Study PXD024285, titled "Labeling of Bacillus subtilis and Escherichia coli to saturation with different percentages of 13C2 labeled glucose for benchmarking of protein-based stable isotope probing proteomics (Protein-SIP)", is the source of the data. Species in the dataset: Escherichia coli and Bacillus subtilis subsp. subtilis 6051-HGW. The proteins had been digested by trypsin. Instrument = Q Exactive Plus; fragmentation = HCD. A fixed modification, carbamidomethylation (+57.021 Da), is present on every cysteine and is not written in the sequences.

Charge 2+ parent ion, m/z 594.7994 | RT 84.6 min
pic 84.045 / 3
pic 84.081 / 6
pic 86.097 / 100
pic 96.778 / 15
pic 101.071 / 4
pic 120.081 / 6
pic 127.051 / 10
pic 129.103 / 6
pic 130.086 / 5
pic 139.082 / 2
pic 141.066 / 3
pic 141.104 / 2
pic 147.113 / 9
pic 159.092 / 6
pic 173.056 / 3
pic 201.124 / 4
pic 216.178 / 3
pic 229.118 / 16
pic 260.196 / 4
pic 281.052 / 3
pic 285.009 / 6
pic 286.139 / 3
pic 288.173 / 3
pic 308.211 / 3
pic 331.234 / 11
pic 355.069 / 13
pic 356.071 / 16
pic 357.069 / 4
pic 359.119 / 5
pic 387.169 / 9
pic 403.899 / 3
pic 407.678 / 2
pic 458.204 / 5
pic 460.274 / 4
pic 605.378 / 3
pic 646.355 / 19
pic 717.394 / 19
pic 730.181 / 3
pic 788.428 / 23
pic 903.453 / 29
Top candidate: GDIDAAWEALK
Reliability: high
Molecular formula: C53H81N13O18; Calculated monoisotopic mass: 1187.5823 Da; Precursor error: +1.7 ppm; Intensity explained: 73%; Bond coverage: 9 of 10; Protein match: 2-isopropylmalate synthase (leuA, P94565); Protein's organism: Bacillus subtilis; Residues the ladder does not order: G1-D2
What each peak is:
mz,ion
84.045,imm(E-H2O)
84.081,imm(K-NH3)
86.097,imm(L/I)
129.103,y1-H2O
130.086,y1-NH3
147.113,y1
159.092,imm(W)
173.056,b2
201.124,internal DI-CO
229.118,internal DI
260.196,y2
286.139,b3
331.234,y3
387.169,internal AWE
458.204,internal AAWE
460.274,y4
646.355,y5
717.394,y6
788.428,y7
903.453,y8